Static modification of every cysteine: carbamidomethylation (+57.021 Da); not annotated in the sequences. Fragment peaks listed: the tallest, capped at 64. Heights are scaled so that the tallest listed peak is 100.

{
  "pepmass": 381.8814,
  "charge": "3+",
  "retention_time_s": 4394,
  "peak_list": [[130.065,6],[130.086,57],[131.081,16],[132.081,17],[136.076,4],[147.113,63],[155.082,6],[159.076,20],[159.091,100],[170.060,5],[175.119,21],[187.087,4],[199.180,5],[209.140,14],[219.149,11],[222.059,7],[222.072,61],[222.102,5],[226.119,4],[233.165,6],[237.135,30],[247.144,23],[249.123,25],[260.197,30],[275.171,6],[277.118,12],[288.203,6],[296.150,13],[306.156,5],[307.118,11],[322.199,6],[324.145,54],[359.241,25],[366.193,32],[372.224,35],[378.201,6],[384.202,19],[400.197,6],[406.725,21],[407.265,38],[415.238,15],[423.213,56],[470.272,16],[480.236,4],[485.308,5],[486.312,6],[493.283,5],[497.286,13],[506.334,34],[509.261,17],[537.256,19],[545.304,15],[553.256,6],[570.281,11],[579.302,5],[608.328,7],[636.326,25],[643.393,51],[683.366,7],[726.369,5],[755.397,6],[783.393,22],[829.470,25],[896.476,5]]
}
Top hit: TGGVWHVFLK
Estimated probability: 0.99
Other candidates: none found
Modifications: none; Chemical formula: C56H82N14O12; Precursor error: -1.1 ppm; Intensity explained: 49%; Backbone bonds with an ion: 7 of 9; Species: Cajanus cajan
Fragment matches: y1-NH3+ = 130.086 | a2+ = 131.081 | y1+ = 147.113 | b2+ = 159.076 | immonium W = 159.091 | y2+ = 260.197 | y5++ = 322.199 | internal-HVF = 384.202 | internal-GGVW = 400.197 | y6-NH3++ = 406.725 | y3+ = 407.265 | y6++ = 415.238 | internal-VWH = 423.213 | internal-GVWH = 480.236 | y8++ = 493.283 | internal-HVFL = 497.286 | y4+ = 506.334 | internal-WHVF = 570.281 | y5+ = 643.393 | y6+ = 829.470

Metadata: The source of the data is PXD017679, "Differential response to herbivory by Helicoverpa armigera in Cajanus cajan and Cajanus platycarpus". Sample from Cajanus cajan. Conditions of this sample: material: leaf. The digest was prepared with trypsin. Which instrument? Q Exactive HF.